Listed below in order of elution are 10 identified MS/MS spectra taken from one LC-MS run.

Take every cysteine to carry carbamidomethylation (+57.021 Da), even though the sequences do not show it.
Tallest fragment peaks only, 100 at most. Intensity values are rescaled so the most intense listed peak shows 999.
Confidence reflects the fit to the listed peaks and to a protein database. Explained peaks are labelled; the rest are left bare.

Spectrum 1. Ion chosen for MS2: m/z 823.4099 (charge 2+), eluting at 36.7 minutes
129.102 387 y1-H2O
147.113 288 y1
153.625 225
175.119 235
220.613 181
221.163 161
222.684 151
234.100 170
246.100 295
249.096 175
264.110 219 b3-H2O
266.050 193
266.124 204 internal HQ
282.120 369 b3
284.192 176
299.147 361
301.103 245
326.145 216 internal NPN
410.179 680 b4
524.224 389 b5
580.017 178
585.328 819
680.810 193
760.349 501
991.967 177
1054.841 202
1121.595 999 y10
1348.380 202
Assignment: GSHQNPPDLNPNNLK via the M+1 peak
Posterior probability: 0.90

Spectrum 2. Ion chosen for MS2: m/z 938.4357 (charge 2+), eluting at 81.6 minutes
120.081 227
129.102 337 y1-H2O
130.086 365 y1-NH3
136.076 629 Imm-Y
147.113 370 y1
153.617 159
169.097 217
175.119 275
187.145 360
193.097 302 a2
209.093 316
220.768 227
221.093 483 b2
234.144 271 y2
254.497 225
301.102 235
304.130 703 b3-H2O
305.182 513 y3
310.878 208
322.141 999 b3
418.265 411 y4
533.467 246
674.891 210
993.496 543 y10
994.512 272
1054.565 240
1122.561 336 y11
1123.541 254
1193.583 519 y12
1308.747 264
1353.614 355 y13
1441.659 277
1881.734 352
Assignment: GYTLSCAESCTGGLIASK via the M+1 peak
Posterior probability: 0.99

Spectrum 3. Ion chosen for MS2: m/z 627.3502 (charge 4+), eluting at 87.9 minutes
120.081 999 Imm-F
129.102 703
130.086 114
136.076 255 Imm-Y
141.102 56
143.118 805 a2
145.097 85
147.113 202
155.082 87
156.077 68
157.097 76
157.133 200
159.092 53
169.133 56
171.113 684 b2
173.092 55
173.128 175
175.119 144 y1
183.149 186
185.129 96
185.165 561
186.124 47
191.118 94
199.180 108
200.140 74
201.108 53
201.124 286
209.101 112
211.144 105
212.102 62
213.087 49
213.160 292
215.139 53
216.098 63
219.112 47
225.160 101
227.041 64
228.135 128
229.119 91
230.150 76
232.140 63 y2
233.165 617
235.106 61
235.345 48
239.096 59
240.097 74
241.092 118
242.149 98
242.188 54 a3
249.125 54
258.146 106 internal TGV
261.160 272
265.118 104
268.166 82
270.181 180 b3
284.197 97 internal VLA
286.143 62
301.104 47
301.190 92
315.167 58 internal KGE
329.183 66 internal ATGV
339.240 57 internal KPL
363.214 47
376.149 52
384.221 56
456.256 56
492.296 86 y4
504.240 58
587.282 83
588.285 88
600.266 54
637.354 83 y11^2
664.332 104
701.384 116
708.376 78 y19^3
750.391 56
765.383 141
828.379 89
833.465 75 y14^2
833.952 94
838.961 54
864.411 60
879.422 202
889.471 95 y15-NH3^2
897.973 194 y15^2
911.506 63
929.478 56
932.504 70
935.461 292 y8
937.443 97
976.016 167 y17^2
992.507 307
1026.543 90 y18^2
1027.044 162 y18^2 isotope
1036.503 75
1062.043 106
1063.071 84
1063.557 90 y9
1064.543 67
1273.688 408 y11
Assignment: AVVLATGVEYTKPLKGEQEFLGR via the M+1 peak
Posterior probability: 0.99

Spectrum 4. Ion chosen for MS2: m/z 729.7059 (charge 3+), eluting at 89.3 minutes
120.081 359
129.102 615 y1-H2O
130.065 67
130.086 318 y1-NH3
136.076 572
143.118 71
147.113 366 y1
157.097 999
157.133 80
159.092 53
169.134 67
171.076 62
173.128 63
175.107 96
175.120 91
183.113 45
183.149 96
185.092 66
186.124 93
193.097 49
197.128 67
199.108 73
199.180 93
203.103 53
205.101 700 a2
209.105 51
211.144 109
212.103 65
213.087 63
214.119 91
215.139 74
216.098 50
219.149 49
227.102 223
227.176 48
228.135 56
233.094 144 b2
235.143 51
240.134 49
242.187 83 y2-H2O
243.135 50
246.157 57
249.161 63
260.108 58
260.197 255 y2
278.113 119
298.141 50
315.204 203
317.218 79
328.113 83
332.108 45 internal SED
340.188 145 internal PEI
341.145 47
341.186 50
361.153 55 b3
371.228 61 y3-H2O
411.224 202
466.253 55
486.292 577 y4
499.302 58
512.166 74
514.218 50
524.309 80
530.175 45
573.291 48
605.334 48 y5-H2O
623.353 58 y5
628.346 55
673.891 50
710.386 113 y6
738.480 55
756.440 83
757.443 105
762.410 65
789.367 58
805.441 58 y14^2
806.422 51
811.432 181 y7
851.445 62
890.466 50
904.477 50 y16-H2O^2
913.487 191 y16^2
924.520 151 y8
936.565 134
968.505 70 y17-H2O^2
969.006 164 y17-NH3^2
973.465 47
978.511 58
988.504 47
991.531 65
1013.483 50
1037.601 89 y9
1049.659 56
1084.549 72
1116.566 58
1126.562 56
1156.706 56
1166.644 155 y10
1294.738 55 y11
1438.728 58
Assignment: TMQSEDSLKELLTSHPEIK via the M+1 peak
Posterior probability: 0.99

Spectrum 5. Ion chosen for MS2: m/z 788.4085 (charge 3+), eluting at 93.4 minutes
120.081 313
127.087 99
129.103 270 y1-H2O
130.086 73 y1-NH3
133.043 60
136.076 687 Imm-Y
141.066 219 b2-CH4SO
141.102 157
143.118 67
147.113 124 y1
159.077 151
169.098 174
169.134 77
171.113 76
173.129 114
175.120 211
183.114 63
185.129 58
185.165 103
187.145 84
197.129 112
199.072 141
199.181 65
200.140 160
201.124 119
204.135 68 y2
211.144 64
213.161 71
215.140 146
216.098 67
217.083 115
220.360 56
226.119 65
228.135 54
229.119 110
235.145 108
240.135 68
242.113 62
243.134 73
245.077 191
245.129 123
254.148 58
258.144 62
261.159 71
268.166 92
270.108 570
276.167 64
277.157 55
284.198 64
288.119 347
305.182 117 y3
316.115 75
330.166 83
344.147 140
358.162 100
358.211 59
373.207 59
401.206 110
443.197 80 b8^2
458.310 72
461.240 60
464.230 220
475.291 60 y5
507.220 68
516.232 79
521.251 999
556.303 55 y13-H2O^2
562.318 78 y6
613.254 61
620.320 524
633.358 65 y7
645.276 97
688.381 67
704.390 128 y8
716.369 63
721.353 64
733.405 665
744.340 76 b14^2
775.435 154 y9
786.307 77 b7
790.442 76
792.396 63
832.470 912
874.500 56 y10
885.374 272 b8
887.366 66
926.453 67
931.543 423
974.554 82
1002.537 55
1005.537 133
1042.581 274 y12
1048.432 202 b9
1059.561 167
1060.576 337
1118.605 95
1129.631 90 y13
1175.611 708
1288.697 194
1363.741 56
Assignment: M[Oxidation]GHVESEVYLASPAVAAASAVTGK via the M+2 peak
Posterior probability: 0.90

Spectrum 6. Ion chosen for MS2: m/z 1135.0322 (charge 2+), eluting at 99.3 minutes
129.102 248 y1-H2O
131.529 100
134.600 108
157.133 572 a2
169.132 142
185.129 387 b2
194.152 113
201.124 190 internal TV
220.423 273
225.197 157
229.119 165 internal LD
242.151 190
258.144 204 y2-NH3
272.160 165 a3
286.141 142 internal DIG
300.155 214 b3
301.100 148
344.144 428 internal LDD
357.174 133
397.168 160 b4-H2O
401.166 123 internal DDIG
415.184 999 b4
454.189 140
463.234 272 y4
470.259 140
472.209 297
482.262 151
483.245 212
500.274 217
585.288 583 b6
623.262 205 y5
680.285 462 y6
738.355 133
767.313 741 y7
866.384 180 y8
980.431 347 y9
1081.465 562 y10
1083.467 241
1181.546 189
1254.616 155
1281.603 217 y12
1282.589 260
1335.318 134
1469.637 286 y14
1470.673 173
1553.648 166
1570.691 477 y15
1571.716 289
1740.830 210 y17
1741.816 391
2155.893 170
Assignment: ALDDIGITGMTVTNVSGCGMQK via the M+1 peak
Posterior probability: 0.99

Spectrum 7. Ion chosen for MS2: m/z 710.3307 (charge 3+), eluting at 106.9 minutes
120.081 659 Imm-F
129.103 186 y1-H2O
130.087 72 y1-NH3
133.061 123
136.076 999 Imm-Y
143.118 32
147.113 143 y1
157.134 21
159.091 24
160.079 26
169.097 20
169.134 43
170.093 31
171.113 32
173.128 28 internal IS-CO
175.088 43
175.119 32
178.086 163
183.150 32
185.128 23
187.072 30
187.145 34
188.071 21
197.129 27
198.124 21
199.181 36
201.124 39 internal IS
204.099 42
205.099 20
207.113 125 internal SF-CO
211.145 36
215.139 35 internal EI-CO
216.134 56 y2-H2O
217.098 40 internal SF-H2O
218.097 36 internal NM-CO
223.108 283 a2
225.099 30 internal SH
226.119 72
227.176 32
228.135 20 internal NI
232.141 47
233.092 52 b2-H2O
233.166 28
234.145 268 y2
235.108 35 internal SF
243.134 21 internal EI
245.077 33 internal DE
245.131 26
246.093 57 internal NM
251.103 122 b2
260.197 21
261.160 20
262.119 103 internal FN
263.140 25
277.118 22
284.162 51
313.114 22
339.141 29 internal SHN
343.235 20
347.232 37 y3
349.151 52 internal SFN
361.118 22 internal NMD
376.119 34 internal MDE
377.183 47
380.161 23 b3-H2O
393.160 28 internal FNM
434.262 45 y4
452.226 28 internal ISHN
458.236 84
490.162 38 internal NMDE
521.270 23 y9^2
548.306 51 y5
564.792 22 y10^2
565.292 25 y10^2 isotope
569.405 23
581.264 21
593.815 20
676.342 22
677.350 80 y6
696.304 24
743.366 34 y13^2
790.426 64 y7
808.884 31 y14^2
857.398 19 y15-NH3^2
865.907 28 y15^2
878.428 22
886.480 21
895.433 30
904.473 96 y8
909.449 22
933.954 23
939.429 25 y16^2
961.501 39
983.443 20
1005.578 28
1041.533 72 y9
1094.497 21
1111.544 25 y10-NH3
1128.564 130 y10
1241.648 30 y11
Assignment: YSFNMDEISHNIENSISK via the M+1 peak
Posterior probability: 0.99

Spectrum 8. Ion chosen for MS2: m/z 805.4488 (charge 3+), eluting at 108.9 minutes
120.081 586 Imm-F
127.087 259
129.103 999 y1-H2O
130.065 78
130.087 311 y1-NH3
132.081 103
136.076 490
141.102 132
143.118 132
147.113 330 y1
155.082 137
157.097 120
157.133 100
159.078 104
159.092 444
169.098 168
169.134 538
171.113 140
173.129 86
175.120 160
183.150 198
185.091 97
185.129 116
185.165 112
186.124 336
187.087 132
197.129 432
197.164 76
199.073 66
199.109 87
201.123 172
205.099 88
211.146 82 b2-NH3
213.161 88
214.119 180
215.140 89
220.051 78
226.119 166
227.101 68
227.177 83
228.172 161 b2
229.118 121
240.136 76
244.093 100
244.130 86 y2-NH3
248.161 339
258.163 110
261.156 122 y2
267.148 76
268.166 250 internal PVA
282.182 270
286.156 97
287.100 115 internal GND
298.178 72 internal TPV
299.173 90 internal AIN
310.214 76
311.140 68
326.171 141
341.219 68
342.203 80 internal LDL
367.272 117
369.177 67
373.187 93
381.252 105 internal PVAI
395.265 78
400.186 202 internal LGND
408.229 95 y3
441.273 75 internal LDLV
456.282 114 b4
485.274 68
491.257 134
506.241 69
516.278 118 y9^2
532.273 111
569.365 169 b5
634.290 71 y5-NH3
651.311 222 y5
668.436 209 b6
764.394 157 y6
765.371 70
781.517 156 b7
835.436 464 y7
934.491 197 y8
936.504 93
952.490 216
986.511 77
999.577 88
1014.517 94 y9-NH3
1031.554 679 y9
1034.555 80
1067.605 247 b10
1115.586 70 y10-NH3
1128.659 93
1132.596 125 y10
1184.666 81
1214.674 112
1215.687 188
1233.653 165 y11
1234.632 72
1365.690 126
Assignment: VKLDLVLGNDITTPVAINEFNK via the M+1 peak
Posterior probability: 0.99

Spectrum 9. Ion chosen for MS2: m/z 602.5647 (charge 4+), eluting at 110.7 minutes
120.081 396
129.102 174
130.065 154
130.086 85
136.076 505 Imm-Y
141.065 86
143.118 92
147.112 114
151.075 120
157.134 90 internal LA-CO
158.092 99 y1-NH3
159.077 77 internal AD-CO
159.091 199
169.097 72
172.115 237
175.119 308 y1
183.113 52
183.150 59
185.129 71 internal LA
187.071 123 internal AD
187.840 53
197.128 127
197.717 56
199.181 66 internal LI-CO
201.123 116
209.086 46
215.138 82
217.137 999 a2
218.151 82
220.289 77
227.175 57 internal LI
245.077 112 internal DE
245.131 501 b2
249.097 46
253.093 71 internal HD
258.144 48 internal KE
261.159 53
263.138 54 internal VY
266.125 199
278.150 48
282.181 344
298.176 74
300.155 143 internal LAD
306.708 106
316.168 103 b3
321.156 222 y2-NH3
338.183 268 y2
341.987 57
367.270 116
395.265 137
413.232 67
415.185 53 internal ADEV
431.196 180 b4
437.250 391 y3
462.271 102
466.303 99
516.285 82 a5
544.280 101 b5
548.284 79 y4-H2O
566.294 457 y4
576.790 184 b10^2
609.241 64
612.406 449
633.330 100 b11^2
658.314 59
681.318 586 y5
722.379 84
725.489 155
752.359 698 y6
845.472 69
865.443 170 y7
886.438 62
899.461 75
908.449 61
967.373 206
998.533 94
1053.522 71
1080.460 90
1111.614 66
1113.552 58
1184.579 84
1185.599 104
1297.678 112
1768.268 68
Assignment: MLADIVKEHDLYLIADEVYR via the M+1 peak
Posterior probability: 0.99

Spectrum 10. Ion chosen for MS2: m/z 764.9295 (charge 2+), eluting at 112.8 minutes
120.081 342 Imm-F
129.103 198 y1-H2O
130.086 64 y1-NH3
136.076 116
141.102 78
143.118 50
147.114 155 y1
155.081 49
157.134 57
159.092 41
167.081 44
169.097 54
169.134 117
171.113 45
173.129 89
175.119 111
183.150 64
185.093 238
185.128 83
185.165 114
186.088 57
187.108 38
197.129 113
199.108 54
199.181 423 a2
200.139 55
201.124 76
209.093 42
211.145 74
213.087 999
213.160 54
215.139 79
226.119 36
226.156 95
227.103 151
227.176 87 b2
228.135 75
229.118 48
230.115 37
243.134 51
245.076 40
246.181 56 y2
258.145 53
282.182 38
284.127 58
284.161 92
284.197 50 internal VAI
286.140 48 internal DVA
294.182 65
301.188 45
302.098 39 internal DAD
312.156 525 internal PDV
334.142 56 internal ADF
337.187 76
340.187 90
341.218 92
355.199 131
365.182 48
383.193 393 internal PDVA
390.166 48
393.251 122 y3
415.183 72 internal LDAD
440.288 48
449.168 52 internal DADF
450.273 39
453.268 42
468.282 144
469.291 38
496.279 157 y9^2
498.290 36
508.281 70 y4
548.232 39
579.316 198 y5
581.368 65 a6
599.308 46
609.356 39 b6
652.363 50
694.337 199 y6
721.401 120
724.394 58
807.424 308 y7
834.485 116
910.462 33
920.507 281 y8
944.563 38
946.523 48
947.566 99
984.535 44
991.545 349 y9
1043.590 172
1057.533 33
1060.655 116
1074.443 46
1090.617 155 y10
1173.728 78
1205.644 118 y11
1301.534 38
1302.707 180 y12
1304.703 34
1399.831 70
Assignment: LIPDVAILDADFVK
Posterior probability: 0.99
Precursor error: -6.8 ppm
Cleavage: one end was not made by the enzyme

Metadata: Sample details: organism: Clostridium kluyveri-dominated enrichment culture; material: cell pellet; medium: mineral medium. The proteins were cleaved with trypsin. How were the spectra acquired? On Q Exactive, using HCD.